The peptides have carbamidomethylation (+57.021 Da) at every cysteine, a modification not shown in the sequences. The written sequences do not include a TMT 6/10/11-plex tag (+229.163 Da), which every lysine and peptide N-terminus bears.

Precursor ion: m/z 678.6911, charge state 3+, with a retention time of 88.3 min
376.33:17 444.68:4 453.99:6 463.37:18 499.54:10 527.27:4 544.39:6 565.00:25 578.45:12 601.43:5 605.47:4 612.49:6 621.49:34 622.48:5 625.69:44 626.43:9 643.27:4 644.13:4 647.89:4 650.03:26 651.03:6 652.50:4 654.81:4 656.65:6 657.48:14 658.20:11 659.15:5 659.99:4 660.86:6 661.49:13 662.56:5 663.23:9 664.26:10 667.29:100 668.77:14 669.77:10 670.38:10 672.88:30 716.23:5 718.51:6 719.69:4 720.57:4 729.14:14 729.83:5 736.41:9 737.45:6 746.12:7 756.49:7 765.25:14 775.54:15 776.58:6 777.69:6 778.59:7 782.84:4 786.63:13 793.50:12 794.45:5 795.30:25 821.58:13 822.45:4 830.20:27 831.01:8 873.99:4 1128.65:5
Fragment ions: y(1) at 376.33, y(2) at 463.37, b(8)(2+) at 499.54, b(3) at 544.39, b(9)(2+) at 565.00, y(3) at 578.45, b(10)(2+) at 621.49, b(11)(2+) at 650.03, y(4)-18 at 661.49, y(4)-18+i at 662.56, y(11)(2+) at 668.77, precursor-18(3+) at 672.88, y(5)-18 at 718.51, b(13)(2+) at 729.14, y(5) at 736.41, y(13)(2+) at 746.12, y(6)-18 at 775.54, y(6)-18+i at 776.58, b(14)(2+) at 786.63, y(6) at 793.50, y(6)+i at 794.45, b(15)(2+) at 830.20, b(9) at 1128.65
Top candidate: EGQPGGELMLGGTDSK
Chance of being right: 99%
PTMs: only the fixed ones
Formula: C80[13C]8H146N20[15N]2O30S
Theoretical neutral mass: 2033.0505 Da
Mass error: +0.5 ppm
Matched intensity: 44%
Bonds covered: 9 of 15
Termini: one end was not made by the enzyme

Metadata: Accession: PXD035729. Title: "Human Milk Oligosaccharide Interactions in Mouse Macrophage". The sample material stems from Mus musculus. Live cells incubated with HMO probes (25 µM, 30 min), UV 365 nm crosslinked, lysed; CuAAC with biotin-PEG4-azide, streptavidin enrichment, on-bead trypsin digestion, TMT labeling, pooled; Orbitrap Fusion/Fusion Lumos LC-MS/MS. Sample details: strain: RAW 264.7; material: macrophage cells; extract: streptavidin enrichment of probe-crosslinked proteins. The peptides come from proteins digested with trypsin. Fragmentation | CID. Expect fragment mass errors of up to 0.5 m/z.